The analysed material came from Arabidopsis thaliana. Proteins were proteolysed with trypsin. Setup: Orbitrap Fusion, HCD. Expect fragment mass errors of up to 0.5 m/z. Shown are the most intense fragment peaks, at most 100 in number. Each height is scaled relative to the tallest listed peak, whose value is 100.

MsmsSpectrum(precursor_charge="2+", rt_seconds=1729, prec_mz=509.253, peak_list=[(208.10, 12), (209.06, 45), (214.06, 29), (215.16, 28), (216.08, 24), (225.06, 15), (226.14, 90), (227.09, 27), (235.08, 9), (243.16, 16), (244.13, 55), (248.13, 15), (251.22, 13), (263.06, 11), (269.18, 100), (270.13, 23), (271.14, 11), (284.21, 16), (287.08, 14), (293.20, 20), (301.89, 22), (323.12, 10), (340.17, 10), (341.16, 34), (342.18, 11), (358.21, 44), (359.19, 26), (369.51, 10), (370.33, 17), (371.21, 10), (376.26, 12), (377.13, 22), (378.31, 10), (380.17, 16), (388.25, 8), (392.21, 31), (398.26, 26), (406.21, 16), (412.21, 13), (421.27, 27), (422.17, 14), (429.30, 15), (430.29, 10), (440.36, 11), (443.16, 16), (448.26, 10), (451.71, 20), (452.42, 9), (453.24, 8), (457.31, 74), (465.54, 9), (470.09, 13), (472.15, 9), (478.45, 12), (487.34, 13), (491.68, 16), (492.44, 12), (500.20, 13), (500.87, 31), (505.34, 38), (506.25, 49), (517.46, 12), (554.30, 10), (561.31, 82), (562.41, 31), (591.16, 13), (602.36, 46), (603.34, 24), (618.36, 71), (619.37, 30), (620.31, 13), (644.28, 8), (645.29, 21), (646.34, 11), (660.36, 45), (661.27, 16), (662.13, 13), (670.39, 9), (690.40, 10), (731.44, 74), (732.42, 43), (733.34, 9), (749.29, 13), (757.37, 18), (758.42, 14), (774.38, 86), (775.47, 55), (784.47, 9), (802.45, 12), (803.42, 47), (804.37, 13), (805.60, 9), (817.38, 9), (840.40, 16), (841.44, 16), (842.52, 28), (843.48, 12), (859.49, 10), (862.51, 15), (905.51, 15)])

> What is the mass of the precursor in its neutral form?
The expression (m/z − 1.00728) × 2 evaluates to 1016.491 Da.

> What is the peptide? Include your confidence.
DKNVYEIH
ID confidence: near certain
Competing matches: none found

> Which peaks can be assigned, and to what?
- 269.18: y2 +IH
- 398.26: y3 +E
- 561.31: y4 +Y
- 660.36: y5 +V
- 774.38: y6 +N
- 244.13: b2 +DK
- 358.21: b3 +N
- 457.31: b4 +V
- 749.29: b6 +YE
- 862.51: b7 +I
- 380.17: y3-H2O
- 757.37: y6-NH3
- 226.14: b2-H2O
- 340.17: b3-H2O
- 341.16: b3-NH3
- 602.36: b5-H2O
- 500.20: precursor-H2O(2+)
- 562.41: y4 iso1
- 661.27: y5 iso1
- 775.47: y6 iso1

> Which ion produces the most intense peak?
The ion y2 gives the peak at m/z 269.18; it corresponds to the last 2 residues (IH), charge 1+.

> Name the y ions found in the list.
y2, y3, y4, y5 and y6.

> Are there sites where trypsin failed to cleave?
1, C-terminal to K2.

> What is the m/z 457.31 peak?
It is b4 at m/z 457.31: the first 4 residues (DKNV), charge 1+.